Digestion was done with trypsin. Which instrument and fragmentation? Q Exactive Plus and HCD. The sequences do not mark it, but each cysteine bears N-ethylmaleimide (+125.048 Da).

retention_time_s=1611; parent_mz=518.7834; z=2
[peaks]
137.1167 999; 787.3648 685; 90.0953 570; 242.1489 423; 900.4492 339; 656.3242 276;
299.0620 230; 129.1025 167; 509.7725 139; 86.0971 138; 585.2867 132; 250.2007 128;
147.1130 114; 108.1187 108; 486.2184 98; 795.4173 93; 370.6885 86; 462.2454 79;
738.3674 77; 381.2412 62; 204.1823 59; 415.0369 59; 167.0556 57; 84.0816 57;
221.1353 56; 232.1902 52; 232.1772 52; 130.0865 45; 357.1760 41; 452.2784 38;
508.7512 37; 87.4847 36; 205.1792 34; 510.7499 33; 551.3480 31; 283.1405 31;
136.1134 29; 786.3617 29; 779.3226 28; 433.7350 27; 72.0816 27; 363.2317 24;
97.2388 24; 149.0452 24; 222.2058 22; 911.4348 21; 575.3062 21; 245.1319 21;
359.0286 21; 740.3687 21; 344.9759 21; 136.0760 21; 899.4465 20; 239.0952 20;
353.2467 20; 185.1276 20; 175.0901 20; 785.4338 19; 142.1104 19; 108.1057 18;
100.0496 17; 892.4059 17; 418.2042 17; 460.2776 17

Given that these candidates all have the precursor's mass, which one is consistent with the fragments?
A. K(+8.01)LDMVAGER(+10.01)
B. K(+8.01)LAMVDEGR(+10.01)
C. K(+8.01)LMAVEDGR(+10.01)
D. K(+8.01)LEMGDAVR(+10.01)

C, that is, K(+8.01)LMAVEDGR(+10.01). Looking at matched b and y ions, we get 4 for A, 10 for B, 13 for C and 4 for D.

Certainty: 99%
Ion assignments: 72.08: V immonium, 86.10: L/I immonium, 185.13: y1, 222.21: a2, 232.19: b2-H2O, 242.15: y2, 245.13: internal-LM, 250.20: b2, 353.25: a3, 357.18: y3, 363.23: b3-H2O, 381.24: b3, 452.28: b4, 486.22: y4, 509.77: precursor-H2O++, 551.35: b5, 585.29: y5, 656.32: y6, 787.36: y7, 795.42: b7, 900.45: y8